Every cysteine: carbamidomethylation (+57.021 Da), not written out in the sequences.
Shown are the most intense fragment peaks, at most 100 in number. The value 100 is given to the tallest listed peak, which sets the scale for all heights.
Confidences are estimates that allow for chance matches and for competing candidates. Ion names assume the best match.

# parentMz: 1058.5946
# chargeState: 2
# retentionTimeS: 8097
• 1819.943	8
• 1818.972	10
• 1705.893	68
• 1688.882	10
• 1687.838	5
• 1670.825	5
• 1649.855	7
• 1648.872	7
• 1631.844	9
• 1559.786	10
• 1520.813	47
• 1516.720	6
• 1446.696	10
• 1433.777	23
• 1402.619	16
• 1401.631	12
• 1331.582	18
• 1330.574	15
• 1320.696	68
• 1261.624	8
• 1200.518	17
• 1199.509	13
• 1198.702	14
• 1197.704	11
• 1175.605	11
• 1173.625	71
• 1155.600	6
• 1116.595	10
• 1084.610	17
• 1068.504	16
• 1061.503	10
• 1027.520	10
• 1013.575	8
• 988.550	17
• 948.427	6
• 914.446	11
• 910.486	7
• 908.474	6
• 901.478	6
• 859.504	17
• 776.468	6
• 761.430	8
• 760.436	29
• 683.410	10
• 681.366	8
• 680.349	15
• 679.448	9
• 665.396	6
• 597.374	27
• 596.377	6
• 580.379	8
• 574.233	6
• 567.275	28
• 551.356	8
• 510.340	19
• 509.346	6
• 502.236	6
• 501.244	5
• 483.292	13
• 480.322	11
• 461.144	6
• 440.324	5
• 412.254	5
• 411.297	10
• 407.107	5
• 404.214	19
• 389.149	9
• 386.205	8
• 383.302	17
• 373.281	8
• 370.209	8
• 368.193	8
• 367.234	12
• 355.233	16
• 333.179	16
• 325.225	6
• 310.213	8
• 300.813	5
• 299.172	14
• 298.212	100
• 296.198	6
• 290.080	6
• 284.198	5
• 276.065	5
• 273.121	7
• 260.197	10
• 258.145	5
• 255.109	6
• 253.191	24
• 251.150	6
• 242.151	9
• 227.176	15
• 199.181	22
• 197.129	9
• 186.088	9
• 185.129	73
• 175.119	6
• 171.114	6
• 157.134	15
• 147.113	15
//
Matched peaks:
* 147.11 = y1
* 157.13 = a2
* 171.11 = internal IG
* 185.13 = b2
* 186.09 = internal GQ
* 199.18 = internal LI-CO
* 227.18 = internal LI
* 251.15 = internal HL
* 255.11 = internal GQS-H2O
* 260.20 = y2
* 273.12 = internal GQS
* 284.20 = internal LIG
* 298.21 = b3
* 299.17 = internal IGQ
* 355.23 = internal ALIG
* 373.28 = y3
* 383.30 = a4
* 386.21 = internal IGQS
* 411.30 = b4
* 412.25 = internal LIGQ
* 501.24 = internal YSHL
* 510.34 = y4
* 596.38 = b6
* 597.37 = y5
* 665.40 = b7-H2O
* 683.41 = b7
* 760.44 = y6
* 859.50 = y7
* 901.48 = y16-NH3²⁺
* 988.55 = y8
* 1173.63 = y10
* 1320.70 = y11
* 1433.78 = y12
* 1520.81 = y13
* 1631.84 = y14-NH3
* 1648.87 = y14
* 1705.89 = y15
* 1818.97 = y16
Sequences that fit:
1. LALIGQSLFGQEVYSHLLK | 99%
Formula: C99H158N24O27
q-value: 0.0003
Residues whose order the peaks leave open: L1-A2, G10-Q11

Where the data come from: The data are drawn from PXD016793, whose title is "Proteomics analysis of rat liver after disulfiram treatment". The origin of the sample is Rattus norvegicus. Recorded for this sample: strain: Sprague-Dawley; material: liver; treatment: none (standard diet alone); dose: 0 mg/kg body weight; medium: standard diet; time: 12 weeks. Proteins were cut into peptides with trypsin. Data were collected with HCD fragmentation on Q Exactive.